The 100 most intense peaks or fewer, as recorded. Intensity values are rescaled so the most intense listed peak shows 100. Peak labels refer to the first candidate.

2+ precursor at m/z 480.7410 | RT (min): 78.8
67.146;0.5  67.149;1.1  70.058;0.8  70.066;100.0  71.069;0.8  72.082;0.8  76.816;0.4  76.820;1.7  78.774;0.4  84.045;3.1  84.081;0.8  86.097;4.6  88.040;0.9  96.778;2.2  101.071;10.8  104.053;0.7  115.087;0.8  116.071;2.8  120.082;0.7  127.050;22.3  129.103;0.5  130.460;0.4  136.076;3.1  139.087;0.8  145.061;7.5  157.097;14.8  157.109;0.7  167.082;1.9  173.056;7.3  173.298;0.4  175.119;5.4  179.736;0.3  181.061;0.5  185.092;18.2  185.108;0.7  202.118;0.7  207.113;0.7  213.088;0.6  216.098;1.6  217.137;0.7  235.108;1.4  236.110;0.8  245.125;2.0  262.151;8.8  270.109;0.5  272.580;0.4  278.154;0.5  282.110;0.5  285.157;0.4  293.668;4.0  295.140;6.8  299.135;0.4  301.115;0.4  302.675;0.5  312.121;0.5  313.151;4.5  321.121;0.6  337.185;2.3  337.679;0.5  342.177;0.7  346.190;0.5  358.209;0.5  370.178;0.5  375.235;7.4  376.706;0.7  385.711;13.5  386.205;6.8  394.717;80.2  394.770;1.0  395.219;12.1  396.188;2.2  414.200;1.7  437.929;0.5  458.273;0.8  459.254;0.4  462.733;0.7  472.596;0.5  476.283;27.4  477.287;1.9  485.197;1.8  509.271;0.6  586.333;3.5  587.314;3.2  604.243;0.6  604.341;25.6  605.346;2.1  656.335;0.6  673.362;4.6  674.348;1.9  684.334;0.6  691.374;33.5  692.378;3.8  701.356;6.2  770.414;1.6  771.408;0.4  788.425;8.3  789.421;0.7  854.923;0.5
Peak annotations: {"175.12": "y1 +R", "262.15": "y2 +S", "375.24": "y3 +I", "476.28": "y4 +T", "604.34": "y5 +Q", "302.68": "y5²⁺", "691.37": "y6 +S", "346.19": "y6²⁺", "788.43": "y7 +P", "394.72": "y7²⁺", "173.06": "b2 +GD", "270.11": "b3 +P", "485.20": "b5 +SQ", "157.11": "y1-H2O", "245.13": "y2-NH3", "358.21": "y3-NH3", "458.27": "y4-H2O", "459.25": "y4-NH3", "586.33": "y5-H2O", "587.31": "y5-NH3", "293.67": "y5-H2O²⁺", "673.36": "y6-H2O", "674.35": "y6-NH3", "337.19": "y6-H2O²⁺", "337.68": "y6-NH3²⁺", "770.41": "y7-H2O", "385.71": "y7-H2O²⁺", "386.21": "y7-NH3²⁺", "145.06": "a2", "157.10": "internal PS-CO", "167.08": "internal PS-H2O", "185.09": "internal PS", "213.09": "internal DP", "216.10": "internal SQ", "295.14": "internal PSQ-H2O", "313.15": "internal PSQ", "414.20": "internal PSQT", "70.07": "immonium P", "84.05": "immonium Q-NH3", "86.10": "immonium L/I", "88.04": "immonium D", "101.07": "immonium Q", "71.07": "immonium P M+1", "395.22": "y7²⁺ M+1", "477.29": "y4 M+1", "605.35": "y5 M+1", "692.38": "y6 M+1"}
Putative peptide: GDPSQTISR
ID confidence: very high, 99%
Modified residues: none
Precursor error: +0.2 ppm
Explained intensity: 87%
Backbone bonds with an ion: 7 of 8
Protein match: Alkyl hydroperoxide reductase C (ahpC, P80239)
Protein positions: 98-106
Organism: Bacillus subtilis
Precursor neutral mass: 959.467 Da
Specificity: one end was not made by the enzyme

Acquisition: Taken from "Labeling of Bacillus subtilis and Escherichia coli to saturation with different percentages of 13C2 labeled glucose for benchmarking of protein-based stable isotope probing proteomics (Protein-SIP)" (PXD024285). The study's record names Escherichia coli and Bacillus subtilis subsp. subtilis 6051-HGW. The sample: strain: ATCC 6051; material: cells; medium: Bacillus minimal medium with glucose; treatment: glucose-2-13C labeling; dose: 0% 13C2 glucose (natural abundance). The protease used was trypsin. Run on Q Exactive Plus, fragmented with HCD.